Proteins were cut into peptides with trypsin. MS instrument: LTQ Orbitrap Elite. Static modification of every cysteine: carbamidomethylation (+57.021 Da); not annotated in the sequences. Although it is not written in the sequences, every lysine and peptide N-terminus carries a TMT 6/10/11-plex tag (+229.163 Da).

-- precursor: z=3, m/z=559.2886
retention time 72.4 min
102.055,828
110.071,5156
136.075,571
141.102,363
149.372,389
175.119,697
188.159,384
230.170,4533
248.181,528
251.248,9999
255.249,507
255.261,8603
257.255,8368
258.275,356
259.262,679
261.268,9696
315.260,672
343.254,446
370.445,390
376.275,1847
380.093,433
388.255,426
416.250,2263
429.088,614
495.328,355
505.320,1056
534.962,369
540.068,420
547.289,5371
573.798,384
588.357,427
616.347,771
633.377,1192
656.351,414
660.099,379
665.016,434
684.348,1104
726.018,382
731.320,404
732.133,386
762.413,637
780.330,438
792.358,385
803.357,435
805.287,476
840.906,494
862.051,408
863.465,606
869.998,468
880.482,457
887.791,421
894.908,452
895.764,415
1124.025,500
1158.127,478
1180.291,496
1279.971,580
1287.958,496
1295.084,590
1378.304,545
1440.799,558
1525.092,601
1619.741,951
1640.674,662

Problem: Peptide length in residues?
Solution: Residue count: 9.

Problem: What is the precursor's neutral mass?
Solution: Multiplying (m/z − 1.00728) by 3 gives a neutral mass of 1674.844 Da.

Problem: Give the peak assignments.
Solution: 376.275 (y1), 505.320 (y2), 633.377 (y3), 762.413 (y4), 863.465 (y5), 416.250 (b1), 547.289 (b2), 684.348 (b3), 616.347 (y3-NH3), 388.255 (a1), 656.351 (a3), 102.055 (immonium E), 110.071 (immonium H), 230.170 (cleaved tag)

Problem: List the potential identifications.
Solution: WMHETEQEK, near certain, 99%

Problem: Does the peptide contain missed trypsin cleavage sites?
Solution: None.

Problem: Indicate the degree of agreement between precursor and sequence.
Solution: That is an error of -0.1 ppm, since the calculated m/z is 559.2887.

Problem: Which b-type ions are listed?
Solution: b1, b2 and b3.

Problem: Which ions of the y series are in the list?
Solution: y1, y2, y3, y4 and y5.